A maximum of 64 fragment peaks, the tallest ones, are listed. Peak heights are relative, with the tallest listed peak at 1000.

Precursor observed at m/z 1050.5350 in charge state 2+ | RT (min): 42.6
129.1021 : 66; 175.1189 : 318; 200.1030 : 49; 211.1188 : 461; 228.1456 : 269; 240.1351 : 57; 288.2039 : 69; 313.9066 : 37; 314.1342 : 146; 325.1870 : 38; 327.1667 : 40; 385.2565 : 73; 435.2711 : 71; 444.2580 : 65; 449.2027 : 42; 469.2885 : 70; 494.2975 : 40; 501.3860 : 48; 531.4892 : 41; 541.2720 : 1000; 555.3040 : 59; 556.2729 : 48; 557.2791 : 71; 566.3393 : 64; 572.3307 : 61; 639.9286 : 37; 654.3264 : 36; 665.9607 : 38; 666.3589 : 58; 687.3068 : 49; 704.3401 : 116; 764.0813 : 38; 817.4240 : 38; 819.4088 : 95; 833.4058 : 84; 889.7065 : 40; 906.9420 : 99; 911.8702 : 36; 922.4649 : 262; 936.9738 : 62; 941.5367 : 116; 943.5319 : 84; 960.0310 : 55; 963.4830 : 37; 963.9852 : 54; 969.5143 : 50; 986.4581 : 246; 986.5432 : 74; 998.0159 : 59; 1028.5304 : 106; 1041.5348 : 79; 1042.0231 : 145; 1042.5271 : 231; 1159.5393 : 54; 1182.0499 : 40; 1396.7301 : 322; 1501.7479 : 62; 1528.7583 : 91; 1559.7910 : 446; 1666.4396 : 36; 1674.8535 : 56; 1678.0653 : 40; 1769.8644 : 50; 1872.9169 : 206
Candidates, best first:
1. ARPTDYPTQEQQLHFIR (near certain)
Calculated mass: 2099.0548 Da
Intensity explained: 66%
Bond coverage: 9 of 16
From protein: Choline/ethanolamine kinase (CHKB, Q9Y259)
Organism: Homo sapiens
Order taken from the database: A1-R2, P3-T4, P7-E10, Q11-L13
Peak labels:
y1	175.1189
b2-NH3	211.1188
b2	228.1456
y2	288.2039
int PTD	314.1342
int PTQ	327.1667
y3	435.2711
b5	541.2720
y4-NH3	555.3040
y4	572.3307
b6-NH3	687.3068
b6	704.3401
b14 2+	833.4058
b15 2+	906.9420
y15 2+	936.9738
y7	941.5367
b16 2+	963.4830
b16 2+ M+1	963.9852
prec-H2O 2+	1041.5348
prec-NH3 2+	1042.0231
prec-NH3 2+ M+1	1042.5271
b10	1159.5393
y11	1396.7301
b13	1528.7583
y12	1559.7910
y13	1674.8535
y15	1872.9169

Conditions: Species of origin: Homo sapiens. Conditions of this sample: clinical group: histologically normal; time: fetal; material: ovary; extract: basic reversed-phase peptide fractionation; method: basic reversed-phase fractionation, LTQ Orbitrap Elite; fraction: 08. enzyme=trypsin. Fragmentation method: HCD.